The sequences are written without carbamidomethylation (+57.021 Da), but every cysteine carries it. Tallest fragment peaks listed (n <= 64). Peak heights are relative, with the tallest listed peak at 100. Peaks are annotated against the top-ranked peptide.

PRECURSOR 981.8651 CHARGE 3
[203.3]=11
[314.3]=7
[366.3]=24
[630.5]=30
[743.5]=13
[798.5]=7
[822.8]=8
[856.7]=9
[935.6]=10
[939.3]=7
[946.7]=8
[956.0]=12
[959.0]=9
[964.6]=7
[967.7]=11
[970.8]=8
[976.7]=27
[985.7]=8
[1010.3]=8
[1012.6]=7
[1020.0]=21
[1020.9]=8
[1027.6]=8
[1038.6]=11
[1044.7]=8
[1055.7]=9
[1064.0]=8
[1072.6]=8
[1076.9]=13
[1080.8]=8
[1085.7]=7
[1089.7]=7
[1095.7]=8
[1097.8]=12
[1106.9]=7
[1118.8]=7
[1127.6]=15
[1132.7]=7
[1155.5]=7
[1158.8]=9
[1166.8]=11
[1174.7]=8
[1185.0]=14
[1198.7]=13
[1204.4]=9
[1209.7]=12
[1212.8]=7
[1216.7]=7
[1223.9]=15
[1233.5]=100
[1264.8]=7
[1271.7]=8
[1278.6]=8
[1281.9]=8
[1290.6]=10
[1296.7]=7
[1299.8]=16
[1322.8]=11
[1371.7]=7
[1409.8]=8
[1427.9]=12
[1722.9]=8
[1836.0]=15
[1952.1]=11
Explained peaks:
ion	m/z
y6	630.5
y7 +L	743.5
y8 +I	856.7
y10 +LQ	1097.8
y11 +T	1198.7
y12 +T	1299.8
y13 +K	1427.9
y18	1952.1
y18^2	976.7
y19^2 +S	1020.0
y20^2 +L	1076.9
y21^2 +T	1127.6
y22^2 +D	1185.0
y23^2 +P	1233.5
y25^2 +YL	1371.7
b3 +AMY	366.3
b10	1089.7
b19^2	1044.7
y10-NH3	1080.8
y12-H2O	1281.9
b10-NH3	1072.6
a9	964.6
a11	1132.7
y23^3 or b15^2	822.8
y9-NH3 or y18-H2O^2	967.7
Proposed peptide: AMYLPDTLSPADQLKTTLQILPESVAK [0.99]
Elemental formula: C132H219N31O42S
Calculated mass: 2942.5675 Da
Mass error: +2.0 ppm
Share of listed intensity explained: 54%
Bond coverage: 16 of 26
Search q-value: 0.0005
Source protein: Mitochondrial proton/calcium exchanger protein (LETM1, A0A6J0ULH2)
Position in protein: 456-482
Species: Pogona vitticeps
Order not shown by the fragments: A1-M2, A11-L14, L18-Q19, P22-K27

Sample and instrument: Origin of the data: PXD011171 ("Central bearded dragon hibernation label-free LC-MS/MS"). The material is from Pogona vitticeps. Enzymatic digestion was performed using trypsin. For these measurements the instrument was Orbitrap Fusion Lumos. The fragment scans are low resolution (about ±0.5 m/z).